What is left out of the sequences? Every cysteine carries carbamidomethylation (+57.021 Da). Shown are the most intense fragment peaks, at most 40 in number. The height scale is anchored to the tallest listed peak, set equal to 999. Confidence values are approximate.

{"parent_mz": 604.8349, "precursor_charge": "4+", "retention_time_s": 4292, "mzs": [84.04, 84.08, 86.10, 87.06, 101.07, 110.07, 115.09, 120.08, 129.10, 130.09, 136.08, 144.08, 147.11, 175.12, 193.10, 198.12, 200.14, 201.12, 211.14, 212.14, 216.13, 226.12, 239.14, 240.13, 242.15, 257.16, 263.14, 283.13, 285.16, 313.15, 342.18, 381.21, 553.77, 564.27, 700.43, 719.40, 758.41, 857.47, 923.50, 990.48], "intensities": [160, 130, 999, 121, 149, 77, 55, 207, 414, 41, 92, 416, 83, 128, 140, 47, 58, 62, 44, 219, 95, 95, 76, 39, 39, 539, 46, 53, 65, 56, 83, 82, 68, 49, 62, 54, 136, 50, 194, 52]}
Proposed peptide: SKPTDLHPTEVIQIVNNLLER (prob. 0.90)
Chemical formula: C106H178N30O34; Error: -0.7 ppm; Share of listed intensity explained: 41%; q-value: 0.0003; Protein match: DNA-directed RNA polymerase subunit (PHATRDRAFT_15555, B7G9I2); Taxon: Phaeodactylum tricornutum; Measured neutral mass: 2415.310 Da
Marked peaks: y1 (175.12) | y6 (758.41) | y7 (857.47) | b2 (216.13) | b10++ (553.77) | b2-H2O (198.12) | NNL internal (342.18) | PTDLH internal (564.27) | imm. E-H2O (84.04) | imm. K-NH3 (84.08) | imm. L/I (86.10) | imm. N (87.06) | imm. Q (101.07) | imm. H (110.07)

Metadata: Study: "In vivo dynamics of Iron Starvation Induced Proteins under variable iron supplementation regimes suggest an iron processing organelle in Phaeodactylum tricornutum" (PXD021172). The sample was sourced from Phaeodactylum tricornutum. The sample: material: cells. Enzyme used for proteolysis: trypsin. These spectra were measured on Q Exactive Plus.